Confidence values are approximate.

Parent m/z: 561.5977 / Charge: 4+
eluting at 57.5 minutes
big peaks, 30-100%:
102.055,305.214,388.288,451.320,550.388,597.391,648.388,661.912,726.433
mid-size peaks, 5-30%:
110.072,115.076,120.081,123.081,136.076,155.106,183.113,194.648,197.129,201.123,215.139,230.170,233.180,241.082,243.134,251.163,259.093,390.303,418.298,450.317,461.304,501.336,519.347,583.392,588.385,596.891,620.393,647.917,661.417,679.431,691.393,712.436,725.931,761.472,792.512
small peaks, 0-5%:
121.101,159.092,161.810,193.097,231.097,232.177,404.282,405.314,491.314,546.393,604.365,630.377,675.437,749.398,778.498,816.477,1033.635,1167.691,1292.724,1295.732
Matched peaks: 451.320 y1 +K(+304.21), 550.388 y2 +V, 679.431 y3 +E, 792.512 y4 +I, 418.298 b1 +(+304.21)-I, 519.347 b2 +T, 648.388 b3 +E, 761.472 b4 +L, 597.391 b5++ +K(+304.21), 661.912 b6++ +E, 726.433 b7++ +E, 661.417 y3-H2O, 501.336 b2-H2O, 630.377 b3-H2O, 588.385 b5-H2O++, 390.303 a1, 620.393 a3, 215.139 internal-EL-CO, 231.097 internal-TE, 241.082 internal-EE-H2O, 243.134 internal-EL, 259.093 internal-EE, 546.393 internal-LK(+304.21), 675.437 internal-ELK(+304.21), 691.393 internal-K(+304.21)EE, 102.055 imm E, 305.214 tag ion
Peptide call: (+304.21)-ITELK(+304.21)EEIEVK(+304.21)
Reliability: 99%
Theoretical neutral mass: 2242.3606 Da
Share of listed intensity explained: 70%
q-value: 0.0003
Source protein: Prefoldin subunit 4 (PFDN4, Q9NQP4)
Taxon: Homo sapiens
Measured neutral mass: 2242.362 Da

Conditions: Sample organism: Homo sapiens. Time-resolved IMPRINTS-CETSA (thermal shift proteomics) study of PC3 prostate cancer cells treated with 1 mM gemfibrozil, to find proteins whose thermal stability changes over time after treatment. DMSO control and four treatment times (30 min, 2 h, 6 h, 12 h) in three biological replicates were TMT16-multiplexed per heating temperature and fractionated before LC-MS. The sample was digested using trypsin. Instrument and fragmentation method: Q Exactive, HCD.